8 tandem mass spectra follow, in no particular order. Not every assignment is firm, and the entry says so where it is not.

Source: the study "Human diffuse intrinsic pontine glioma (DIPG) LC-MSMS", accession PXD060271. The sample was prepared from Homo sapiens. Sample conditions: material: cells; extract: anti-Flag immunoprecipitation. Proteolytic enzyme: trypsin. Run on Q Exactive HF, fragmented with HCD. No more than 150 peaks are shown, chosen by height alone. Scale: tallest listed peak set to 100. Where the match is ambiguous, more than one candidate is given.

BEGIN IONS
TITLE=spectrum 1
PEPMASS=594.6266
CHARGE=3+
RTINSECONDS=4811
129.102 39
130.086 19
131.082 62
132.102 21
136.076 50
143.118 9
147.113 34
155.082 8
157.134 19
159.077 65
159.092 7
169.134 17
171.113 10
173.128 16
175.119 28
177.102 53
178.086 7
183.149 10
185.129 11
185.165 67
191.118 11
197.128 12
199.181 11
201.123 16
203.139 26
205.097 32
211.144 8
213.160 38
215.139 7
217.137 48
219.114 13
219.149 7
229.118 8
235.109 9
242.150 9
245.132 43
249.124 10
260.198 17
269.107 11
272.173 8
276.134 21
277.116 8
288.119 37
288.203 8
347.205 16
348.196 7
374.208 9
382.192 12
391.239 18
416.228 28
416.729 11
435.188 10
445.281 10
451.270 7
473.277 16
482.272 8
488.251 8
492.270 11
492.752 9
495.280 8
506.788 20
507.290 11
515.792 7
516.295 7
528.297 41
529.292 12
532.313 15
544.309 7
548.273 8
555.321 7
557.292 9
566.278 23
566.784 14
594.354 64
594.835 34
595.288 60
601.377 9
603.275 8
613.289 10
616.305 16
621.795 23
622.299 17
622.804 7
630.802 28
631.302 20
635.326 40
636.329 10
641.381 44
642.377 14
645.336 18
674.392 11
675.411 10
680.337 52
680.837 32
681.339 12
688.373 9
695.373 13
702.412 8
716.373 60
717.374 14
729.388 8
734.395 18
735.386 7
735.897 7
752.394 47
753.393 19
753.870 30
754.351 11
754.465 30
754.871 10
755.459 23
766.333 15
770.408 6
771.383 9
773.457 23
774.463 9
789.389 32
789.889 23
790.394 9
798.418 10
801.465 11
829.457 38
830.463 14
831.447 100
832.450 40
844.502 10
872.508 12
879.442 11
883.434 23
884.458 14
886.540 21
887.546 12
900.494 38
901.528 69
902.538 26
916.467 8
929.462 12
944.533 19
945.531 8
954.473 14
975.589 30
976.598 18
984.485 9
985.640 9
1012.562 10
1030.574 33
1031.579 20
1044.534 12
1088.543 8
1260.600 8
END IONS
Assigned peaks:
175.119 y1
347.205 y3
984.485 y8
492.752 y8^2+
566.278 y9^2+
1260.600 y10
630.802 y10^2+
680.337 y11^2+
753.870 y12^2+
789.389 y13^2+
205.097 b2
276.134 b3
879.442 y7-H2O
621.795 y10-H2O^2+
177.102 a2
566.784 y9^2+ M+1
622.299 y10-H2O^2+ M+1
622.804 y10-H2O^2+ M+2
631.302 y10^2+ M+1
680.837 y11^2+ M+1
681.339 y11^2+ M+2
789.889 y13^2+ M+1
790.394 y13^2+ M+2
Top hit: GFAFVEFSH[Carbamidomethyl]LQDATR
How sure: 60%
Close rivals: GFAFVEFSHLQD[Carbamidomethyl]ATR, 10%
Positional isomers that this scan does not fully resolve.

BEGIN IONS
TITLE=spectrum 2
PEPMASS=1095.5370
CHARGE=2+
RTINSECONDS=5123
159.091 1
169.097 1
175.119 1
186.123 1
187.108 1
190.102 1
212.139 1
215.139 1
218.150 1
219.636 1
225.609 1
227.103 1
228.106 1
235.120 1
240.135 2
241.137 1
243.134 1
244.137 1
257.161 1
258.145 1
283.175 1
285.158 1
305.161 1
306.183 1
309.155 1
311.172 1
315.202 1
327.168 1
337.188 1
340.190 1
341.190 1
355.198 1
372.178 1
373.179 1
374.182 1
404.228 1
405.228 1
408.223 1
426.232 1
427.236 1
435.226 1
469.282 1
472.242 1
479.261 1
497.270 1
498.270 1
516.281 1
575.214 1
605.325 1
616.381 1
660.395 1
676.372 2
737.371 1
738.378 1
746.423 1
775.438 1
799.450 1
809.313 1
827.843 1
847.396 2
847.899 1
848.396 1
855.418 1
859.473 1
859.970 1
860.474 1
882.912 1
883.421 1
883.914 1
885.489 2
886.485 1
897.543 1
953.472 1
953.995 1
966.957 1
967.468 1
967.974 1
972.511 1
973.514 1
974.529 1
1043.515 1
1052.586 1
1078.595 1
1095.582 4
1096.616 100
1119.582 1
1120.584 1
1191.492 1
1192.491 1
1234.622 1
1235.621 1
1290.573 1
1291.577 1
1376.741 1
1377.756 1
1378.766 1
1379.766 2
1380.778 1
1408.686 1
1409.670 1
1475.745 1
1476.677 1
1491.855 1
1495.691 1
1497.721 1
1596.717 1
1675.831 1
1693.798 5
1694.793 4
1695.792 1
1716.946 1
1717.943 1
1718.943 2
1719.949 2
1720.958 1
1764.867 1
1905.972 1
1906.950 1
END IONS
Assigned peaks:
218.150 y2
404.228 y3
616.381 y5
885.489 y8
972.511 y9
1119.582 y10
1234.622 y11
1495.691 y13
1596.717 y14
1693.798 y15
847.396 y15^2+
882.912 y16^2+
966.957 y18^2+
187.108 b2
258.145 b3
355.198 b4
426.232 b5
497.270 b6
1043.515 y20-NH3^2+
169.097 b2-H2O
240.135 b3-H2O
337.188 b4-H2O
408.223 b5-H2O
479.261 b6-H2O
311.172 int APAA
575.214 int PTSC[Propionamide]D
159.091 immonium W
241.137 b3-H2O M+1
405.228 y3 M+1
427.236 b5 M+1
498.270 b6 M+1
847.899 y15^2+ M+1
848.396 y15^2+ M+2
883.421 y16^2+ M+1
886.485 y8 M+1
973.514 y9 M+1
1120.584 y10 M+1
1235.621 y11 M+1
1694.793 y15 M+1
1695.792 y15 M+2
Top hit: SVAPAAPTSC[Propionamide]DFSPGDLVWAK
How sure: 75%
Close rivals: nothing close

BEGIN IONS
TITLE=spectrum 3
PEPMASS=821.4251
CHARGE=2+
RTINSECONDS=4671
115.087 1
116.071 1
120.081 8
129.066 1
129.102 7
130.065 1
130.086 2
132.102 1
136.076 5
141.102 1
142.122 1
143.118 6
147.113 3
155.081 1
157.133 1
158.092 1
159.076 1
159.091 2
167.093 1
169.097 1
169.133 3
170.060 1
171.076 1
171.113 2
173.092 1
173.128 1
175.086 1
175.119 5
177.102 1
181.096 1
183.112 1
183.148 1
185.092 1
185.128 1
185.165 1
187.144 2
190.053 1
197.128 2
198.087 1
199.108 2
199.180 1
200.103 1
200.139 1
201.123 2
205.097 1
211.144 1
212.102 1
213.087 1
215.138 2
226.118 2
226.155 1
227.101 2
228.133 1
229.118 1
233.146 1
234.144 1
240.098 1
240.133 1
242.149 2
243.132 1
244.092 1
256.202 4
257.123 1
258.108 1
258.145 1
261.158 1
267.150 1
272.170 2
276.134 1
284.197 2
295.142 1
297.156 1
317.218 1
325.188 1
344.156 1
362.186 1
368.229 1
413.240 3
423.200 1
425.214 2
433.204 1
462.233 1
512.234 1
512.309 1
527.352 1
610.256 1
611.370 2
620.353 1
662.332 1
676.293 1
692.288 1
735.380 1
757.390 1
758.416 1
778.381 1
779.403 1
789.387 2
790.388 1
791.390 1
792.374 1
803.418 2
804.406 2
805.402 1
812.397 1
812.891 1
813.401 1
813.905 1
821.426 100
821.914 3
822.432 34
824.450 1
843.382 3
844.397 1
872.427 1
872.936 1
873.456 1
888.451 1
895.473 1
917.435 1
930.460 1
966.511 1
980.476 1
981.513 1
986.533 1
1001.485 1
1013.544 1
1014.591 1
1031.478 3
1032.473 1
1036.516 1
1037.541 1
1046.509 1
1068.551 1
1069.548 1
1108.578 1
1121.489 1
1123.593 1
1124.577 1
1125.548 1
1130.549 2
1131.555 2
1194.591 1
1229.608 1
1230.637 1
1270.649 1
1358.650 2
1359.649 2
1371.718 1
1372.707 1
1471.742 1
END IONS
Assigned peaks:
175.119 y1
433.204 y3
676.293 y5
917.435 y7
1031.478 y8
1130.549 y9
1229.608 y10
1358.650 y11
1471.742 y12
171.113 b1
284.197 b2
413.240 b3
512.309 b4
611.370 b5
158.092 y1-NH3
143.118 a1
256.202 a2
821.426 parent^2+
1032.473 y8 M+1
1131.555 y9 M+1
1359.649 y11 M+1
Top hit: [Carbamidomethyl]-ILEVVNQIQDEER
How sure: 90%
Close rivals: nothing close
Error: -0.8 ppm

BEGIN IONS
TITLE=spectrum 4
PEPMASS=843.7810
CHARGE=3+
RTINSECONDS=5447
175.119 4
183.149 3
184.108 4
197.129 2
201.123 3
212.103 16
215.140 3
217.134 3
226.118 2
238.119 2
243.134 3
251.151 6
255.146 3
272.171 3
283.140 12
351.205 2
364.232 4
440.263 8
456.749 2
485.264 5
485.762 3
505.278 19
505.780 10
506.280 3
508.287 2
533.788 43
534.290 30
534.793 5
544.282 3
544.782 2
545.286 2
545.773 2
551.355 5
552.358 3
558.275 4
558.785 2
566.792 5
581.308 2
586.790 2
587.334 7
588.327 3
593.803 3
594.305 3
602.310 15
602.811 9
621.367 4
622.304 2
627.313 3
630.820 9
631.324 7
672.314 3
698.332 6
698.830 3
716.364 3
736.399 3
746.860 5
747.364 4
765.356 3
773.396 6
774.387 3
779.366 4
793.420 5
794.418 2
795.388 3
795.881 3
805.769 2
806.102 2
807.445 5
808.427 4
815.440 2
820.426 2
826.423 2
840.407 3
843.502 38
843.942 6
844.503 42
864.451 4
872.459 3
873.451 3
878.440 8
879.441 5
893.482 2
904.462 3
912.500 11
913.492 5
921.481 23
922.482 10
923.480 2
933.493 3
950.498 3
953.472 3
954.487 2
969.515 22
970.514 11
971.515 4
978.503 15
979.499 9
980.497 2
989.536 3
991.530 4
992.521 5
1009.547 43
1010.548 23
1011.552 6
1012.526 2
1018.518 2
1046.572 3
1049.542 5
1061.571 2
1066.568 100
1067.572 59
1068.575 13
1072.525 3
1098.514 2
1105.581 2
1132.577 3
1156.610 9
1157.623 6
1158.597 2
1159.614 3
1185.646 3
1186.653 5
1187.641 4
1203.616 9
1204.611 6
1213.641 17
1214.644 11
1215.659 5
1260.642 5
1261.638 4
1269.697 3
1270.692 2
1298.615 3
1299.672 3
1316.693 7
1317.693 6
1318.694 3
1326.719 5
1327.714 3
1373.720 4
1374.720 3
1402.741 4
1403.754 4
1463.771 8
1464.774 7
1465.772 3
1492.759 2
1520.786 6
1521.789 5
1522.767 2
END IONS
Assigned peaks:
175.119 y1
272.171 y2
440.263 y4
587.334 y5
773.396 y6
872.459 y7
969.515 y8
485.264 y8^2+
1066.568 y9
533.788 y9^2+
1213.641 y10
1326.719 y11
251.151 b2
364.232 b3
508.287 b5
621.367 b6
736.399 b7
807.445 b8
921.481 b9
1018.518 b10
1132.577 b11
566.792 b11^2+
1203.616 b12
602.310 b12^2+
1316.693 b13
1463.771 b14
255.146 y2-NH3
1049.542 y9-NH3
217.134 b4-H2O^2+
904.462 b9-NH3
558.275 b11-NH3^2+
593.803 b12-NH3^2+
1299.672 b13-NH3
820.426 b16-H2O^2+
893.482 a9
184.108 int NP-CO
197.129 int PV
201.123 int LS
212.103 int NP
283.140 int ANP
627.313 int PPVE[Carbamidomethyl]F
485.762 y8^2+ M+1
534.290 y9^2+ M+1
534.793 y9^2+ M+2
594.305 b12-NH3^2+ M+1
602.811 b12^2+ M+1
922.482 b9 M+1
923.480 b9 M+2
970.514 y8 M+1
971.515 y8 M+2
1067.572 y9 M+1
1068.575 y9 M+2
1204.611 b12 M+1
1214.644 y10 M+1
1317.693 b13 M+1
1318.694 b13 M+2
1327.714 y11 M+1
1464.774 b14 M+1
1465.772 b14 M+2
Top hit: LHLSGIDANPNALFPPVE[Carbamidomethyl]FPAPR
How sure: 75%
Close rivals: nothing close

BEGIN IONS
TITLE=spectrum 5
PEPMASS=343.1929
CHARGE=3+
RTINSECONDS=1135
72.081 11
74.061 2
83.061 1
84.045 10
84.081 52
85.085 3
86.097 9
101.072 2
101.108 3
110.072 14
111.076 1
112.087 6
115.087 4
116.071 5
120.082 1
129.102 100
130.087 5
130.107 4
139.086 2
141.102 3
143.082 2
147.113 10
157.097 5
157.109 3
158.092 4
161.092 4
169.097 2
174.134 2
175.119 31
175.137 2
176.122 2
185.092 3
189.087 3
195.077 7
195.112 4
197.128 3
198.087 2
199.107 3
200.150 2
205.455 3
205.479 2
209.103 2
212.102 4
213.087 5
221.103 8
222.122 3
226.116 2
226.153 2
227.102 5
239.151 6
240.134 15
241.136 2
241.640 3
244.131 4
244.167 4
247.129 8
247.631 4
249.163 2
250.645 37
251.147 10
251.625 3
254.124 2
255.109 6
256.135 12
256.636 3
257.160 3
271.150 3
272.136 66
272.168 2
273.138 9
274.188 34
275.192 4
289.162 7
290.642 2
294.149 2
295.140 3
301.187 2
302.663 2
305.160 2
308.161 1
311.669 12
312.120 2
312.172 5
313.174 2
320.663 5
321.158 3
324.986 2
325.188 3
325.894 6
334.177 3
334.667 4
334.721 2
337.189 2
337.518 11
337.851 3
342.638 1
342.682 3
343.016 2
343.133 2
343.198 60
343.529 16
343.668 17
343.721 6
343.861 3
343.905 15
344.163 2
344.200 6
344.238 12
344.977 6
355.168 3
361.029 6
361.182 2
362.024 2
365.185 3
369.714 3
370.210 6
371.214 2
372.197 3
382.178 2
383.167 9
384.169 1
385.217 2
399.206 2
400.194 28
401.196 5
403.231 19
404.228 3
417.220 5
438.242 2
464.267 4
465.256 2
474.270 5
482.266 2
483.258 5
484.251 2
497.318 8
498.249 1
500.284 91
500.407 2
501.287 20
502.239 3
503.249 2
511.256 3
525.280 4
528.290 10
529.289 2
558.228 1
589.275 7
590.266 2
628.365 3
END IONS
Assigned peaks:
175.119 y1
274.188 y2
403.231 y3
500.284 y4
250.645 y4^2+
272.136 b2
400.194 b3
528.290 b4
157.109 y1-H2O
158.092 y1-NH3
257.160 y2-NH3
385.217 y3-H2O
483.258 y4-NH3
241.640 y4-H2O^2+
369.714 y6-H2O^2+
370.210 y6-NH3^2+
254.124 b2-H2O
255.109 b2-NH3
383.167 b3-NH3
256.135 b4-NH3^2+
372.197 a3
337.189 parent-H2O^3+
337.518 parent-NH3^3+
199.107 int PE-CO
226.153 int KP
227.102 int PE
72.081 immonium V
84.045 immonium E-H2O
84.081 immonium K-NH3
101.072 immonium Q
101.108 immonium K
112.087 immonium R-NH3
85.085 immonium K-NH3 M+1
176.122 y1 M+1
251.147 y4^2+ M+1
256.636 b4-NH3^2+ M+1
273.138 b2 M+1
275.192 y2 M+1
337.851 parent-NH3^3+ M+1
384.169 b3-NH3 M+1
401.196 b3 M+1
501.287 y4 M+1
529.289 b4 M+1
Top hit: RN[Deamidated]QKPEVR
How sure: 95%
Close rivals: nothing close
Error: -0.2 ppm

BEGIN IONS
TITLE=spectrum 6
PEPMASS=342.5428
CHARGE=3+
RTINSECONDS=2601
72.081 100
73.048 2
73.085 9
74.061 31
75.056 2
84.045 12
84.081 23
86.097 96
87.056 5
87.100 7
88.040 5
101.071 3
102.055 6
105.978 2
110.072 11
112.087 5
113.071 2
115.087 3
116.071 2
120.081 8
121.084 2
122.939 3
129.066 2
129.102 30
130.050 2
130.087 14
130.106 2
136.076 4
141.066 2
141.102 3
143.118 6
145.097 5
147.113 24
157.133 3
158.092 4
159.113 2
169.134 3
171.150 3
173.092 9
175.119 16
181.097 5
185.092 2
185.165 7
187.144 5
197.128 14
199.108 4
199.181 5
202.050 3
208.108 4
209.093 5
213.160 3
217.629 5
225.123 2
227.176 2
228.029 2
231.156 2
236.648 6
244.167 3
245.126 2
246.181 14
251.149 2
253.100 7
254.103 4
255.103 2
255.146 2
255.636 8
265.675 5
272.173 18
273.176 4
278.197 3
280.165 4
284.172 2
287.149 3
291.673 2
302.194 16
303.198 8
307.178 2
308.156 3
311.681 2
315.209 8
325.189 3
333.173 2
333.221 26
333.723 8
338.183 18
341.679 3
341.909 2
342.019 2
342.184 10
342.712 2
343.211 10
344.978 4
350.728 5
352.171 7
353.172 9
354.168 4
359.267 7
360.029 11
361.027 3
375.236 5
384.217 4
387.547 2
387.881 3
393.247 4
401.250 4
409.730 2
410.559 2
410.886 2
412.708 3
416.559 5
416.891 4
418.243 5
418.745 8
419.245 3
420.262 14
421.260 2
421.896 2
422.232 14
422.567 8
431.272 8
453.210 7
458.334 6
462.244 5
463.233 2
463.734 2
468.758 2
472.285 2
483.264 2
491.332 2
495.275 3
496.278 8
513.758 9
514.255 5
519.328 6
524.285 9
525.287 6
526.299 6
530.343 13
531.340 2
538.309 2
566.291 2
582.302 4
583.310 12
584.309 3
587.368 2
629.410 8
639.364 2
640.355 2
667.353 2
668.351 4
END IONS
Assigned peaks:
175.119 y1
431.272 y3
530.343 y4
265.675 y4^2+
629.410 y5
315.209 y5^2+
350.728 y6^2+
401.250 y7^2+
225.123 b2
496.278 b5
158.092 y1-NH3
84.045 a1
197.128 a2
72.081 immonium V
74.061 immonium T
84.081 immonium K-NH3
86.097 immonium L/I
101.071 immonium Q
102.055 immonium E
112.087 immonium R-NH3
73.085 immonium V M+1
87.100 immonium L/I M+1
Top hit: [Glu->pyro-Glu]-ELTAVVQKR
How sure: 65%
Close rivals: nothing close

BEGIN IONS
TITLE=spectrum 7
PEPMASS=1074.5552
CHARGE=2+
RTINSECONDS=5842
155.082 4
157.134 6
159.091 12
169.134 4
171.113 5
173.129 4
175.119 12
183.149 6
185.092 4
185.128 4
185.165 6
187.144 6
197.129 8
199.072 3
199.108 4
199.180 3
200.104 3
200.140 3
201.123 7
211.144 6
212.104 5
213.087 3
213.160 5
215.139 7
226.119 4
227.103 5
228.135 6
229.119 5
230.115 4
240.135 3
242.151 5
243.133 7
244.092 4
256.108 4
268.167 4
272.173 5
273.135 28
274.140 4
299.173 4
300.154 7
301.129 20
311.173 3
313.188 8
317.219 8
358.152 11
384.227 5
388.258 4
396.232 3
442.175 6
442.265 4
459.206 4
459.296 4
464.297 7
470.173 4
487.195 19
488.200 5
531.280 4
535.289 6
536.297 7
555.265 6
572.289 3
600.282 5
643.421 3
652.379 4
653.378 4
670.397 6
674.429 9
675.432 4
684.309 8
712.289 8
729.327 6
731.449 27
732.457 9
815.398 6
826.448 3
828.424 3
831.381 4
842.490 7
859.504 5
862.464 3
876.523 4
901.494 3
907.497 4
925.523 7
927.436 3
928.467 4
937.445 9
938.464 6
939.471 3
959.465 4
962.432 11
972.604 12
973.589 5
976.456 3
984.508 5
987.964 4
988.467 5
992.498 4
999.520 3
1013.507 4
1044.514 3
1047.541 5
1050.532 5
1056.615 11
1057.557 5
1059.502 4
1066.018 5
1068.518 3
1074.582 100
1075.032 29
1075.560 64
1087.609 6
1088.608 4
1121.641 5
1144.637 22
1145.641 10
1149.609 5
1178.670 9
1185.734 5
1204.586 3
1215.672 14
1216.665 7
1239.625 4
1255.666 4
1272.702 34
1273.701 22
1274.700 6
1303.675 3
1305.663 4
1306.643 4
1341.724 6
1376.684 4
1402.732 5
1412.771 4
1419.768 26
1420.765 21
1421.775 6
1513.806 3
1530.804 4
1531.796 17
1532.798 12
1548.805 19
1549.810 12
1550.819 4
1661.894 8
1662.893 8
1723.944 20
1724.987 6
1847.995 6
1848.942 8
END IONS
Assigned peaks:
317.219 y3
464.297 y4
674.429 y6
731.449 y7
859.504 y8
972.604 y9
1087.609 y10
1144.637 y11
1215.672 y12
1272.702 y13
1419.768 y14
1548.805 y15
1661.894 y16
301.129 b2
358.152 b3
487.195 b4
600.282 b5
729.327 b6
842.490 y8-NH3
1255.666 y13-NH3
1402.732 y14-NH3
1530.804 y15-H2O
1531.796 y15-NH3
273.135 a2
1066.018 parent-NH3^2+
155.082 int GP
171.113 int GL
183.149 int PL-CO
201.123 int DL-CO
211.144 int PL
215.139 int EL-CO
229.119 int DL
242.151 int LQ
243.133 int EL
244.092 int AGD
268.167 int GPL
299.173 int LQG
300.154 int GEL
159.091 immonium W
274.140 a2 M+1
488.200 b4 M+1
675.432 y6 M+1
732.457 y7 M+1
1088.608 y10 M+1
1145.641 y11 M+1
1216.665 y12 M+1
1273.701 y13 M+1
1274.700 y13 M+2
1420.765 y14 M+1
1421.775 y14 M+2
1532.798 y15-NH3 M+1
1549.810 y15 M+1
1550.819 y15 M+2
1662.893 y16 M+1
Top hit: [Carbamidomethyl]-GWGELEFGAGDLQGPLFGLK
How sure: 35%
Close rivals: nothing close

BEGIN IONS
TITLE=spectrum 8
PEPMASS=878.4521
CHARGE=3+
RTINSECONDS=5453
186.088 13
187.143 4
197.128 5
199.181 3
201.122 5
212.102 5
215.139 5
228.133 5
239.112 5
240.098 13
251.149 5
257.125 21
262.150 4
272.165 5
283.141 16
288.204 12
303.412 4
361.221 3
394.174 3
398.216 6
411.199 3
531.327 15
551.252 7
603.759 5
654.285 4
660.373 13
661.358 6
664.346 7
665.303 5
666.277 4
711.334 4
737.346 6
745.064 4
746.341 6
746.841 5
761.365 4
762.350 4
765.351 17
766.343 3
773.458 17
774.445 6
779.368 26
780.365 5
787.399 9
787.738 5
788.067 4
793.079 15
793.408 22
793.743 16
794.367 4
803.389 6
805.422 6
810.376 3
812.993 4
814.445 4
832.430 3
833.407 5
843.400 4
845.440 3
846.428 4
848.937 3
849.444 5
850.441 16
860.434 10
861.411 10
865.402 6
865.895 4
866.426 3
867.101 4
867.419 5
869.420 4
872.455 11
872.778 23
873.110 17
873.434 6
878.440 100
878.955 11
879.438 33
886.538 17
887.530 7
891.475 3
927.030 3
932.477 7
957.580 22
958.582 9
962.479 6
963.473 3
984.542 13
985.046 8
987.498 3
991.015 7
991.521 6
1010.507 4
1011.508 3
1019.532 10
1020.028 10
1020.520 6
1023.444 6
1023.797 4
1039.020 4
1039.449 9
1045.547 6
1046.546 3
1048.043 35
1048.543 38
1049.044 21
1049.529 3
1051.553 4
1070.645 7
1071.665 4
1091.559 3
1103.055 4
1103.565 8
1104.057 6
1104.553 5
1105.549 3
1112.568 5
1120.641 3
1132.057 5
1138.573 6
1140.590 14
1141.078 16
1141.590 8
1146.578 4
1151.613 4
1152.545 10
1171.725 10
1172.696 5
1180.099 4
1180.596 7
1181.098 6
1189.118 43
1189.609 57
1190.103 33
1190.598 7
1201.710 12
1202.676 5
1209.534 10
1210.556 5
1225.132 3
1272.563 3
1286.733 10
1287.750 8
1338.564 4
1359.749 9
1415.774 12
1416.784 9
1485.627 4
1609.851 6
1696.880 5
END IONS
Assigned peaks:
262.150 y2
361.221 y3
531.327 y5
660.373 y6
773.458 y7
886.538 y8
957.580 y9
1070.645 y10
1171.725 y11
1286.733 y12
1415.774 y13
1609.851 y14
805.422 y14^2+
1696.880 y15
848.937 y15^2+
991.015 y19^2+
1019.532 y20^2+
1048.043 y21^2+
1140.590 y23^2+
1189.118 y24^2+
793.079 y24^3+
186.088 b2
257.125 b3
411.199 b5
987.498 b21^2+
1010.507 y20-H2O^2+
1039.020 y21-H2O^2+
1103.055 y22-H2O^2+
1103.565 y22-NH3^2+
1132.057 y23-NH3^2+
1180.099 y24-H2O^2+
1180.596 y24-NH3^2+
239.112 b3-H2O
240.098 b3-NH3
394.174 b5-NH3
665.303 b15-H2O^2+
865.402 b19-H2O^2+
872.455 parent-H2O^3+
872.778 parent-NH3^3+
187.143 int TL-CO
197.128 int TL-H2O
201.122 int LS
215.139 int TL
228.133 int GGL
283.141 int PGQ
793.408 y24^3+ M+1
793.743 y24^3+ M+2
849.444 y15^2+ M+1
873.110 parent-NH3^3+ M+1
958.582 y9 M+1
991.521 y19^2+ M+1
1020.028 y20^2+ M+1
1020.520 y20^2+ M+2
1048.543 y21^2+ M+1
1049.044 y21^2+ M+2
1104.057 y22-NH3^2+ M+1
1104.553 y22-NH3^2+ M+2
1181.098 y24-NH3^2+ M+1
1416.784 y13 M+1
Top hit: QGAPGQGGGGGLSH[Carbamidomethyl]EDTLALLEGLVSR
How sure: 85%
Close rivals: nothing close
Error: +5.3 ppm